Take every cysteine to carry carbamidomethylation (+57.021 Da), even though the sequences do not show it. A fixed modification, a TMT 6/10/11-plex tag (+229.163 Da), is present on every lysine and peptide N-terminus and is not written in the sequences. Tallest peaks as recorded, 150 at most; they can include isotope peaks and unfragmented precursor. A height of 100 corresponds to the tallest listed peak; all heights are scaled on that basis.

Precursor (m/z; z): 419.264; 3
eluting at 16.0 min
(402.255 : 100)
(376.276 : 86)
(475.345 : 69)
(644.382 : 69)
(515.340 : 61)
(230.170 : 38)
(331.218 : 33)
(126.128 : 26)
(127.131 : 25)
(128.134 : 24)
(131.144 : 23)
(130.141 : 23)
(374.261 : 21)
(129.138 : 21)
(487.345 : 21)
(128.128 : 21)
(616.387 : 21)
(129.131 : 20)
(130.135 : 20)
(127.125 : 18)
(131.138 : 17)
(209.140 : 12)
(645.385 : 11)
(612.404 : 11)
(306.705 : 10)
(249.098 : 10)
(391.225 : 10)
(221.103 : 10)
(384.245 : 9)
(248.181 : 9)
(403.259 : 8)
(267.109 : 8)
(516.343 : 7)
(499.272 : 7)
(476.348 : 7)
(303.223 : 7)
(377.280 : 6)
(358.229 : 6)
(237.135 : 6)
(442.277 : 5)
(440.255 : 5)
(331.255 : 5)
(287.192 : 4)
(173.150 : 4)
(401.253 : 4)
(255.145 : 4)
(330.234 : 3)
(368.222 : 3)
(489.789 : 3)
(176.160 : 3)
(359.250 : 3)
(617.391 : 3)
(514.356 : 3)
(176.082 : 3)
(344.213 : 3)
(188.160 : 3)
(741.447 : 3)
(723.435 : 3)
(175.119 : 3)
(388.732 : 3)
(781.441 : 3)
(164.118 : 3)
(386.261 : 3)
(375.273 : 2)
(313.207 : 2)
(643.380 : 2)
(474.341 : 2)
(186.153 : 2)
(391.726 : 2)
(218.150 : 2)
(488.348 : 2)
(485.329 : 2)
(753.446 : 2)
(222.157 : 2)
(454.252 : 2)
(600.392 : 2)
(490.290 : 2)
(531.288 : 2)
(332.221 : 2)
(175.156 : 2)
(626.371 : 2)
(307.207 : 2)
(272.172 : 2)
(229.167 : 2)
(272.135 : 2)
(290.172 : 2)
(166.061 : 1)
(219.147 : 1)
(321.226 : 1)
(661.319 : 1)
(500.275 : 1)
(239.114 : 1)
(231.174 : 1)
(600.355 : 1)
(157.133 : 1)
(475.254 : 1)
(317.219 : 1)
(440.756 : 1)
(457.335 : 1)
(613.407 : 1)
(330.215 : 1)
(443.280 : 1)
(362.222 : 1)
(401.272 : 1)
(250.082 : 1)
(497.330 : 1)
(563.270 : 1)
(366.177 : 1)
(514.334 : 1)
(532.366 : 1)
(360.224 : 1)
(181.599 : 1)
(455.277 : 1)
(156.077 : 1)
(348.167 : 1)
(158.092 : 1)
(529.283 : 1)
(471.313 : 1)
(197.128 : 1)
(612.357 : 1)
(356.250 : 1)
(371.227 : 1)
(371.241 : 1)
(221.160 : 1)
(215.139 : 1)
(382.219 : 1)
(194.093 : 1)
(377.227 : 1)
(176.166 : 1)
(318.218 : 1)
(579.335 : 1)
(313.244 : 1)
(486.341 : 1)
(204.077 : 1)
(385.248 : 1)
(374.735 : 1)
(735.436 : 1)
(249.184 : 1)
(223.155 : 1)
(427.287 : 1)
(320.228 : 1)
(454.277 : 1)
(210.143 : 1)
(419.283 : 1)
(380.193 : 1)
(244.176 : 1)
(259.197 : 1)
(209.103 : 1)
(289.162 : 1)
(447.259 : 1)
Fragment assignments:
376.276  y1+
475.345  y2+
612.404  y3+
306.705  y3++
741.447  y4+
371.227  y4++
331.218  b1+
402.255  b2+
515.340  b3+
644.382  b4+
781.441  b5+
391.225  b5++
359.250  y1-NH3+
457.335  y2-H2O+
723.435  y4-H2O+
362.222  y4-H2O++
454.277  y6-H2O++
384.245  b2-H2O+
497.330  b3-H2O+
626.371  b4-H2O+
382.219  b5-H2O++
303.223  a1+
374.261  a2+
487.345  a3+
616.387  a4+
753.446  a5+
209.140  int HV-CO
237.135  int HV
239.114  int EH-CO
249.098  int EH-H2O
267.109  int EH
348.167  int EHV-H2O
366.177  int EHV
380.193  int IEH
230.170  tag ion
126.128  reporter ion
127.125  reporter ion
127.131  reporter ion
128.128  reporter ion
128.134  reporter ion
129.131  reporter ion
129.138  reporter ion
130.135  reporter ion
130.141  reporter ion
131.138  reporter ion
131.144  reporter ion
210.143  int HV-CO isotope
231.174  tag ion isotope
307.207  y3++ isotope
332.221  b1+ isotope
377.280  y1+ isotope
385.248  b2-H2O+ isotope
391.726  b5++ isotope
403.259  b2+ isotope
476.348  y2+ isotope
488.348  a3+ isotope
516.343  b3+ isotope
613.407  y3+ isotope
617.391  a4+ isotope
645.385  b4+ isotope
Peptide matches:
  TAIEHVK 99%
Elemental formula: C51[13C]8H100N12[15N]2O15
Matched intensity: 84%
Neutral mass: 1254.770 Da
Residues whose order the peaks leave open: none

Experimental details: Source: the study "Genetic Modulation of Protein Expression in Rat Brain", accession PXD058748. Sample origin: Rattus norvegicus. Recorded for this sample: material: whole brain. Proteolysis: trypsin. The instrument was Orbitrap Fusion, and the fragmentation method was HCD.